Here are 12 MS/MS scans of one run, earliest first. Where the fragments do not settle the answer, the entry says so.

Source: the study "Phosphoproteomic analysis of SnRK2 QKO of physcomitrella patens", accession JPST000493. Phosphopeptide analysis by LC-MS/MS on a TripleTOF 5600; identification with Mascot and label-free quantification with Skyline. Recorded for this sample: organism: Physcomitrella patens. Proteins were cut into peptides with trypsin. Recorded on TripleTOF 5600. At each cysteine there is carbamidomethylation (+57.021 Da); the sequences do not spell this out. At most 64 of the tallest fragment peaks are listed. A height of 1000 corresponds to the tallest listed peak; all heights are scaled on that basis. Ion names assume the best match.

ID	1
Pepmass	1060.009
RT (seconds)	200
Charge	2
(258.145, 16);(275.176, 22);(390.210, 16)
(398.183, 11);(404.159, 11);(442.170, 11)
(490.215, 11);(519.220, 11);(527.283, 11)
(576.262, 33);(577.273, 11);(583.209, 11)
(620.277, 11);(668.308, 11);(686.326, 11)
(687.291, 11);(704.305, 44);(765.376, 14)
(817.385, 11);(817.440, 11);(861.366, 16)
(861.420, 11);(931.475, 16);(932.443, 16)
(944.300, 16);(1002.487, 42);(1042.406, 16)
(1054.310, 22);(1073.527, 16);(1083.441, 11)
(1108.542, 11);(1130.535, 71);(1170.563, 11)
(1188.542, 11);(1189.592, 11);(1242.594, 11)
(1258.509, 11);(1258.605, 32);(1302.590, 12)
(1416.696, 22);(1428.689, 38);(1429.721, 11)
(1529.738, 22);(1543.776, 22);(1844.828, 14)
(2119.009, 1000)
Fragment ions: 2119.009 [precursor] | 1130.535 [y11] | 1002.487 [y9] | 1428.689 [y14] | 576.262 [y5] | 1258.605 [y12] | 275.176 [y2] | 1529.738 [y15] | 1543.776 [b16] | 1073.527 [y10] | 258.145 [y2-NH3] | 765.376 [y15++] | 1844.828 [b19] | 1302.590 [b14] | 687.291 [y6-NH3] | 861.420 [b9] | 1170.563 [b13-H2O]
Interpretation: AGISNM[Oxidation]TGLQGAANIQGEDQK
Estimated confidence: 90%
Precursor neutral mass: 2118.003 Da
Order not shown by the fragments: A1-M6, G8-L9, A13-N14, I15-Q16, G17-D19, Q20-K21

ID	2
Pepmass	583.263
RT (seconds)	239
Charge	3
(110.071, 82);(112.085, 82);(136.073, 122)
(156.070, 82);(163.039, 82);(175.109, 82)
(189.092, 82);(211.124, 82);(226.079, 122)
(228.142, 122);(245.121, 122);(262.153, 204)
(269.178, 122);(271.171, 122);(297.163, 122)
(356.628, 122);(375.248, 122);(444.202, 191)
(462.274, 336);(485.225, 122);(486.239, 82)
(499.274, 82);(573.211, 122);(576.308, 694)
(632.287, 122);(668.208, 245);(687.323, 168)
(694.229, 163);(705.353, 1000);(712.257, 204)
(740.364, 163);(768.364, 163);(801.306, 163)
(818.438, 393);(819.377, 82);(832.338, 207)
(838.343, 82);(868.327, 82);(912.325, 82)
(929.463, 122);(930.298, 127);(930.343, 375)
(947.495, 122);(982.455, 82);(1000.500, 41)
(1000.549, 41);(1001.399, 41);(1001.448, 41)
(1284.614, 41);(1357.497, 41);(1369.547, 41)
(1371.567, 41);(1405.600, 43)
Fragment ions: 705.353 [y6] | 576.308 [y5] | 818.438 [y7] | 930.343 [b8] | 462.274 [y4] | 262.153 [y2] | 712.257 [b6-H2O] | 444.202 [b4-H3PO4] | 801.306 [b7] | 228.142 [b2] | 245.121 [y2-NH3] | 297.163 [b3-H3PO4] | 356.628 [b6-H2O++] | 632.287 [b6-H3PO4] | 929.463 [y8-H2O] | 947.495 [y8] | 211.124 [b2-NH3] | 912.325 [b8-H2O] | 1000.500 [y9-H2O]
Interpretation: RAS[Phospho]M[Oxidation]TSAEIENSLSR
Estimated confidence: 90%
Precursor neutral mass: 1746.767 Da
Order not shown by the fragments: R1-A2, S3-A7, S12-L13, S14-R15

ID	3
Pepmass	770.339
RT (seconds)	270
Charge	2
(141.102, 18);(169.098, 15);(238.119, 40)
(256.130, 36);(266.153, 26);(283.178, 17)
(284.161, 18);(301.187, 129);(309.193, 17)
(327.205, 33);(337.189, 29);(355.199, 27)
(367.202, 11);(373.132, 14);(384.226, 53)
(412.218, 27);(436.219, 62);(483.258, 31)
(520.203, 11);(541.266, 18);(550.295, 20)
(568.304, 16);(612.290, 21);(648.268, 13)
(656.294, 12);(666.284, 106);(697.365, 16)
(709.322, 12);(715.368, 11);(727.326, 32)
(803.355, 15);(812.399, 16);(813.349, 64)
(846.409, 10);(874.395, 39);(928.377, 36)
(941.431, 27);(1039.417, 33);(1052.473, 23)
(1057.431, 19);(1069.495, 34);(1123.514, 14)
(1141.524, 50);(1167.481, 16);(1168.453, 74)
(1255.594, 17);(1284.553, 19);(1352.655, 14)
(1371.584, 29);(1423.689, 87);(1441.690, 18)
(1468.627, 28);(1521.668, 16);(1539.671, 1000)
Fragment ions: 1539.671 [precursor] | 301.187 [y3] | 666.284 [y6] | 1168.453 [y10-NH3] | 813.349 [y7] | 384.226 [y4-H3PO4] | 1141.524 [b11-H3PO4] | 238.119 [b3-H2O] | 874.395 [b8] | 928.377 [y8] | 256.130 [b3] | 327.205 [a4] | 1039.417 [y9-H2O] | 727.326 [b7] | 483.258 [b5] | 1371.584 [y12] | 337.189 [b4-H2O] | 1468.627 [y13] | 355.199 [b4] | 412.218 [internal PSVQ] | 612.290 [b6] | 1057.431 [y9] | 1284.553 [y11] | 284.161 [y3-NH3] | 541.266 [internal PSVQE] | 141.102 [a2] | 283.178 [y3-H2O] | 568.304 [y6-H3PO4] | 1167.481 [y10-H2O] | 169.098 [b2] | 648.268 [y6-H2O] | 709.322 [b7-H2O] | 520.203 [y9-H2O++] | 715.368 [y7-H3PO4]
Interpretation: APSVQEDFPST[Phospho]PGK
Estimated confidence: 95%
Precursor neutral mass: 1538.663 Da
Order not shown by the fragments: P9-T11, P12-K14

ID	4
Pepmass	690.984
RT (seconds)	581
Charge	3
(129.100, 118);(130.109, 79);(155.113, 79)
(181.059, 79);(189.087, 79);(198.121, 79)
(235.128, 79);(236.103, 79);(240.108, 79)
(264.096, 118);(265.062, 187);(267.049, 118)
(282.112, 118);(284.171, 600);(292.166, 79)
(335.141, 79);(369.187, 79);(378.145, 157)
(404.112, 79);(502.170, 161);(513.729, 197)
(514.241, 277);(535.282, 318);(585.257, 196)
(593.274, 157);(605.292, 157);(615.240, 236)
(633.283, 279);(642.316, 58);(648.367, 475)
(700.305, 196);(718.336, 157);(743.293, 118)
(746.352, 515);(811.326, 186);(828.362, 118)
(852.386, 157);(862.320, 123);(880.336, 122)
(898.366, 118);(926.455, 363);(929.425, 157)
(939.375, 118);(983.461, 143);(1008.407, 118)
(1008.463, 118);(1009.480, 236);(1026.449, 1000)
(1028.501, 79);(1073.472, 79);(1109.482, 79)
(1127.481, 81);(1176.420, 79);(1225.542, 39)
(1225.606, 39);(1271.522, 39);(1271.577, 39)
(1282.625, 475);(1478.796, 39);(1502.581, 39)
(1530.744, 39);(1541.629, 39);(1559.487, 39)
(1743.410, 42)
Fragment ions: 1026.449 [y9] | 284.171 [y2] | 746.352 [b7] | 648.367 [b7-H3PO4] | 926.455 [b9-H2O] | 535.282 [b6-H3PO4] | 513.729 [y9++] | 585.257 [y5] | 811.326 [y7-NH3] | 378.145 [b3] | 828.362 [y7] | 1127.481 [y10] | 1109.482 [y10-H2O] | 1225.606 [b12-H2O]
Interpretation: IPS[Phospho]PSALPTTPTQDDADHK
Estimated confidence: 85%
Also possible: IPSPS[Phospho]ALPTTPTQDDADHK, probability 5%
Precursor neutral mass: 2069.930 Da
Order not shown by the fragments: I1-S3, P4-L7, P8-T9, P11-T12, Q13-D14, D15-D17, H18-K19

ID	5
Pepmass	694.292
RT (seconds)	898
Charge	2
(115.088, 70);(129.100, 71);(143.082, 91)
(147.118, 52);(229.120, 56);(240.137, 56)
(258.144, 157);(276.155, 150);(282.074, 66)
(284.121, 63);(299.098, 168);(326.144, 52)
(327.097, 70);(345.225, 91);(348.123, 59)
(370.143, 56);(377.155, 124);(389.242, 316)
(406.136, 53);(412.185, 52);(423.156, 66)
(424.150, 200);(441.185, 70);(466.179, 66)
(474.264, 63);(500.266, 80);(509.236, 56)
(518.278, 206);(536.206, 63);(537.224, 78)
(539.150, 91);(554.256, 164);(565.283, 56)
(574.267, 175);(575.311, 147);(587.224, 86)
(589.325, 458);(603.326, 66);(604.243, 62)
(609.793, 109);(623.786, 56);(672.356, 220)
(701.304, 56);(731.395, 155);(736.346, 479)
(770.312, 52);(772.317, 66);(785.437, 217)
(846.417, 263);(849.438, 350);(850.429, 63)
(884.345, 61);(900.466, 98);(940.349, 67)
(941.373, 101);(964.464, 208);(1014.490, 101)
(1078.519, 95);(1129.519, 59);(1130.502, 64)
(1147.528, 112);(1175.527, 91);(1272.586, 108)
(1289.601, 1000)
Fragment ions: 736.346 [y6] | 589.325 [y5] | 849.438 [y7] | 389.242 [y3] | 672.356 [y6-CH4SO] | 785.437 [y7-CH4SO] | 964.464 [y8] | 518.278 [y4] | 574.267 [y10-H3PO4++] | 554.256 [b6-H3PO4] | 258.144 [y2-H2O] | 276.155 [y2] | 1147.528 [y10-H3PO4] | 609.793 [y11-H3PO4++] | 900.466 [y8-CH4SO] | 1078.519 [y9] | 143.082 [b2] | 539.150 [b5] | 500.266 [y4-H2O] | 115.088 [a2] | 772.317 [b8-H3PO4] | 348.123 [internal M[Oxidation]AE] | 229.120 [internal DL] | 701.304 [b7-H3PO4] | 326.144 [b4-H3PO4]
Interpretation: AAS[Phospho]NDLM[Oxidation]AELEK
Estimated confidence: 99%
Precursor neutral mass: 1386.569 Da
Order not shown by the fragments: E11-K12

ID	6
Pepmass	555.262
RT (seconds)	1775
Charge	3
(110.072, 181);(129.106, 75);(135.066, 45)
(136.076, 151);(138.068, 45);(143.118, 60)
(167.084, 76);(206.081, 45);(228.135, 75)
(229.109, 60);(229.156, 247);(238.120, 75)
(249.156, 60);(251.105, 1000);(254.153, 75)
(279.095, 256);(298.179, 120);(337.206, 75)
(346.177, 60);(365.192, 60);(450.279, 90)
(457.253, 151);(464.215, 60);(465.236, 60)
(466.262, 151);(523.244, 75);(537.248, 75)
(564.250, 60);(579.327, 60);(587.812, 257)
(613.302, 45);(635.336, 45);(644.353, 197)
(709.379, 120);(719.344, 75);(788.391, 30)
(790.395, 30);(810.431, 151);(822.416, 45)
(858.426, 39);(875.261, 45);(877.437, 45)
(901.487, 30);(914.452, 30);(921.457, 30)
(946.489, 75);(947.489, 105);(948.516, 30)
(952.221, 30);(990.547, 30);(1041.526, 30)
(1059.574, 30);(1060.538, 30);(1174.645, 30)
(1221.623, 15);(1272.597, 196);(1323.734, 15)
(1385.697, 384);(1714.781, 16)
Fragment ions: 251.105 [a2] | 1385.697 [y13] | 587.812 [y12-H3PO4++] | 279.095 [b2] | 229.156 [y2] | 644.353 [y13-H3PO4++] | 1272.597 [y12] | 110.072 [immonium H] | 466.262 [y5-H3PO4] | 136.076 [immonium Y] | 810.431 [y8-H3PO4] | 298.179 [y3-H3PO4] | 709.379 [y7-H3PO4] | 947.489 [y9-H3PO4] | 228.135 [internal IGG] | 523.244 [y9++] | 564.250 [y5] | 1174.645 [y12-H3PO4]
Interpretation: DYIGGIHTDKPAS[Phospho]PL
Estimated confidence: 99%
Precursor neutral mass: 1662.764 Da
Order not shown by the fragments: D1-Y2, G4-I6, H7-K10, P11-S13, P14-L15

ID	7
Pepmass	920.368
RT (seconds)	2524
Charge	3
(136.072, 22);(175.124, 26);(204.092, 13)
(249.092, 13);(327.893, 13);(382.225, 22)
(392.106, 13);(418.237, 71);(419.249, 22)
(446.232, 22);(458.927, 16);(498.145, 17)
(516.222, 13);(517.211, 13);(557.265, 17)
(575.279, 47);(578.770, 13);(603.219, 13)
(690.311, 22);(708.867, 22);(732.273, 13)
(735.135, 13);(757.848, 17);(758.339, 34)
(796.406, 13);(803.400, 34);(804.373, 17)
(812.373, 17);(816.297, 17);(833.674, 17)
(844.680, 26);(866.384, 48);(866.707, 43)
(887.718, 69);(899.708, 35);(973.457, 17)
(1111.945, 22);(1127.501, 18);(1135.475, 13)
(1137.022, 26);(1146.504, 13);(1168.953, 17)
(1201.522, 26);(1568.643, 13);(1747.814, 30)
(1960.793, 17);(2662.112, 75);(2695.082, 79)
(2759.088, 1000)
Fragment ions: 2759.088 [precursor] | 887.718 [precursor-H3PO4+++] | 575.279 [y5] | 803.400 [y7] | 1747.814 [y15-H3PO4] | 690.311 [y6] | 446.232 [y4] | 708.867 [y12-H3PO4++] | 1111.945 [y18++] | 1127.501 [y19-H3PO4++] | 757.848 [y12++] | 557.265 [y5-H2O] | 1960.793 [y16]
Interpretation: YPM[Oxidation]EDM[Oxidation]DESDFIRQS[Phospho]LDEEAAR
Estimated confidence: 90%
Precursor neutral mass: 2758.082 Da
Order not shown by the fragments: Y1-E4, D5-M6, D7-D10, F11-S15, E19-R22

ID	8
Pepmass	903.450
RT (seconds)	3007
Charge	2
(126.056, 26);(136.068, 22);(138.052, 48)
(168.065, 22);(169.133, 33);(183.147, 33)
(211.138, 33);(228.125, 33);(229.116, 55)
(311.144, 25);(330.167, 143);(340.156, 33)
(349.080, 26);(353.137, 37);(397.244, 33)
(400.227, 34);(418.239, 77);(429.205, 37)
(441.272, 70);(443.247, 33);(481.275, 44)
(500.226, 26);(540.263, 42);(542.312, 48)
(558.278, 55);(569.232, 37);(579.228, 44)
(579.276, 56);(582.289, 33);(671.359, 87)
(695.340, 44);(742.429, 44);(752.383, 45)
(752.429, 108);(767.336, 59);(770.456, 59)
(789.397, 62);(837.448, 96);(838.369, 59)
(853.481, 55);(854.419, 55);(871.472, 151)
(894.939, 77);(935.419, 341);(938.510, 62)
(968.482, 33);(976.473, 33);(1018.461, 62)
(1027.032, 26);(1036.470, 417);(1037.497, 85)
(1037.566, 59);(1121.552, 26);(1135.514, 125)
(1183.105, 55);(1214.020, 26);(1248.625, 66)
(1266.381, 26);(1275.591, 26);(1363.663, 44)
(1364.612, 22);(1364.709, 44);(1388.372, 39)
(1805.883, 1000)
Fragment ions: 1805.883 [precursor] | 1036.470 [y10] | 935.419 [y9] | 871.472 [b8] | 330.167 [b3] | 752.429 [b7-H2O] | 837.448 [y9-H3PO4] | 671.359 [b6] | 894.939 [precursor-NH3++] | 441.272 [internal LDLV] | 1248.625 [y12] | 789.397 [y15++] | 1018.461 [y10-H2O] | 938.510 [y10-H3PO4] | 1037.566 [y11-H3PO4] | 838.369 [y8] | 767.336 [y7] | 229.116 [b2] | 558.278 [b5] | 853.481 [b8-H2O] | 481.275 [y5-H3PO4] | 1363.663 [y13] | 540.263 [b5-H2O] | 443.247 [b4]
Interpretation: VETLDLVTPASTPAS[Phospho]PK
Estimated confidence: 90%
Precursor neutral mass: 1804.885 Da
Order not shown by the fragments: V1-E2, S11-K17

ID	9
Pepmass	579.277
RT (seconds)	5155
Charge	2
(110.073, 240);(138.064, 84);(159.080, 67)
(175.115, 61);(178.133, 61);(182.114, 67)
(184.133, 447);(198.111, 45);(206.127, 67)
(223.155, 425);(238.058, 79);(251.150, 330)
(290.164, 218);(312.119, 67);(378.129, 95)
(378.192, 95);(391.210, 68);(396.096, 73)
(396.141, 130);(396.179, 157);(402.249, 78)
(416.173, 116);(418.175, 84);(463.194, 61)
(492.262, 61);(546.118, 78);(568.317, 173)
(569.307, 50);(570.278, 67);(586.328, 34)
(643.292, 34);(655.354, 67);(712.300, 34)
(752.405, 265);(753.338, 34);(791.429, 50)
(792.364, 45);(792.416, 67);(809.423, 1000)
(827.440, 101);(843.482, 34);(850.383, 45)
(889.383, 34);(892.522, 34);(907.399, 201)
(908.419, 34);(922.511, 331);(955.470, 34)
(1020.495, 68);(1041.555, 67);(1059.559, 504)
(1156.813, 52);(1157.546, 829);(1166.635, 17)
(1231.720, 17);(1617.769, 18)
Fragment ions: 809.423 [y8-H3PO4] | 1157.546 [precursor] | 223.155 [a2] | 922.511 [y9-H3PO4] | 251.150 [b2] | 752.405 [y7-H3PO4] | 110.073 [immonium H] | 290.164 [b3-H2O] | 907.399 [y8] | 568.317 [y5-H2O] | 402.249 [y3] | 1020.495 [y9] | 570.278 [precursor-H2O++] | 655.354 [y6-H3PO4] | 569.307 [y5-NH3] | 850.383 [y7] | 586.328 [y5] | 753.338 [y6] | 889.383 [y8-H2O]
Interpretation: HLGPS[Phospho]PSLNR
Estimated confidence: 55%
Also possible: HLGPSPS[Phospho]LNR, probability 40%
Precursor neutral mass: 1156.539 Da

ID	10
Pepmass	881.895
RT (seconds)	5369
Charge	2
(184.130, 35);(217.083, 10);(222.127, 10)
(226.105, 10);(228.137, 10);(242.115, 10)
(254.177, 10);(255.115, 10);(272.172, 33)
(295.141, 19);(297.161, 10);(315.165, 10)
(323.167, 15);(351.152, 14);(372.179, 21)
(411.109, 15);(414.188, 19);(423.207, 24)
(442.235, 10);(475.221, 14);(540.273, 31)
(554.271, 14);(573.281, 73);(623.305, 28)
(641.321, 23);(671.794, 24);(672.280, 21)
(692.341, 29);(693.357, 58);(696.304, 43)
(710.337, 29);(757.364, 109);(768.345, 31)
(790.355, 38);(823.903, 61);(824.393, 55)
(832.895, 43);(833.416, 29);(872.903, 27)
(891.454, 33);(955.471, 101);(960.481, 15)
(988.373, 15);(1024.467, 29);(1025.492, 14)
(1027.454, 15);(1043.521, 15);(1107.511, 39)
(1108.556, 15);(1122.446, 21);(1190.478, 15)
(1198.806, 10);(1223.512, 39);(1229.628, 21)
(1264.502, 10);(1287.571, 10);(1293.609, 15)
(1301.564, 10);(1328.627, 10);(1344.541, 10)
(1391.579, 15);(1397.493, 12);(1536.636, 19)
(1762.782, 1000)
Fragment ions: 1762.782 [precursor] | 757.364 [y7] | 955.471 [y9] | 573.281 [y5] | 696.304 [y13++] | 832.895 [precursor-H3PO4++] | 1223.512 [y11] | 272.172 [y2] | 540.273 [b7] | 768.345 [y15++] | 710.337 [b9-H3PO4] | 623.305 [b8-H2O] | 872.903 [precursor-H2O++] | 641.321 [b8] | 1122.446 [y10] | 1293.609 [y13-H3PO4] | 1391.579 [y13] | 228.137 [b3] | 242.115 [internal SGP] | 297.161 [b4-H2O] | 315.165 [b4] | 1287.571 [b14]
Interpretation: AGVSGPATS[Phospho]PTPSPGM[Oxidation]PR
Estimated confidence: 98%
Precursor neutral mass: 1761.775 Da
Order not shown by the fragments: A1-V3, P6-A7, P10-T11, P12-S13, G15-M16, P17-R18

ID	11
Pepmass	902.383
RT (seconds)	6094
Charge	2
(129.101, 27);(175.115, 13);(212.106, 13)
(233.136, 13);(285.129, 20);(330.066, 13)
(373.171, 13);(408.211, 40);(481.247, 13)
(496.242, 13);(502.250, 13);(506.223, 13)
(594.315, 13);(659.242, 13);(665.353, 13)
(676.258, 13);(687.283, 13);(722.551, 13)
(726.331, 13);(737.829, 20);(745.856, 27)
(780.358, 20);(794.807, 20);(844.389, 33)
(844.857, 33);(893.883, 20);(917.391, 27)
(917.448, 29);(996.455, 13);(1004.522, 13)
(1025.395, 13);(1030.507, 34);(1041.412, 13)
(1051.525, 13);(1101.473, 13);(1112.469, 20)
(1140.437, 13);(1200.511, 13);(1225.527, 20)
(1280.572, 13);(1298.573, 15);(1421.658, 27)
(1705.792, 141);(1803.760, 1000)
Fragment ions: 1803.760 [precursor] | 408.211 [y4] | 1030.507 [y10] | 917.448 [y9] | 745.856 [y14-H3PO4++] | 1421.658 [y13] | 780.358 [y8] | 893.883 [precursor-NH3++] | 1112.469 [b10-H3PO4] | 1298.573 [b12-H3PO4] | 594.315 [y6] | 665.353 [y7] | 676.258 [b6-H3PO4]
Interpretation: SQS[Phospho]NNYLHDASVSSSK
Estimated confidence: 55%
Also possible: S[Phospho]QSNNYLHDASVSSSK, probability 35%
Precursor neutral mass: 1802.751 Da

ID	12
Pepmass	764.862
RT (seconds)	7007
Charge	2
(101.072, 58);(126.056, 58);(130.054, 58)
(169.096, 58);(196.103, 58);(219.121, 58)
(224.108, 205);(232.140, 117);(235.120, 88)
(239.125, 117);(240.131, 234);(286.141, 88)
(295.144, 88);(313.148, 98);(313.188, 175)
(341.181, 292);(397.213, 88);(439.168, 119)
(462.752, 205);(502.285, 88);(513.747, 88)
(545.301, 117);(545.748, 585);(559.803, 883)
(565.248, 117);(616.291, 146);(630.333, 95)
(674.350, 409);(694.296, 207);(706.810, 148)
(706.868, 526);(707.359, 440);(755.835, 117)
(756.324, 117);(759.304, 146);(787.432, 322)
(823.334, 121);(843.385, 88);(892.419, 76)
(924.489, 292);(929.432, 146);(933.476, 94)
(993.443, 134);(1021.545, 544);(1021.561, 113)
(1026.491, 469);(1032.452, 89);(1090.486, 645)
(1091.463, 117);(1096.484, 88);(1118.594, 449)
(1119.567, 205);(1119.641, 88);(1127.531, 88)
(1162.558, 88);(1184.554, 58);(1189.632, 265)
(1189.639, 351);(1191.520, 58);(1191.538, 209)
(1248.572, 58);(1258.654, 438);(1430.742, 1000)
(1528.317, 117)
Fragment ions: 559.803 [y9++] | 1021.545 [y8] | 1118.594 [y9] | 1258.654 [y11-H3PO4] | 674.350 [y5] | 787.432 [y6] | 924.489 [y7] | 1189.632 [y10] | 462.752 [y7++] | 545.301 [y4] | 313.148 [b4-H3PO4] | 101.072 [immonium Q]
Interpretation: ATS[Phospho]APPHLEELQR
Estimated confidence: 60%
Also possible: AT[Phospho]SAPPHLEELQR, probability 40%
Precursor neutral mass: 1527.709 Da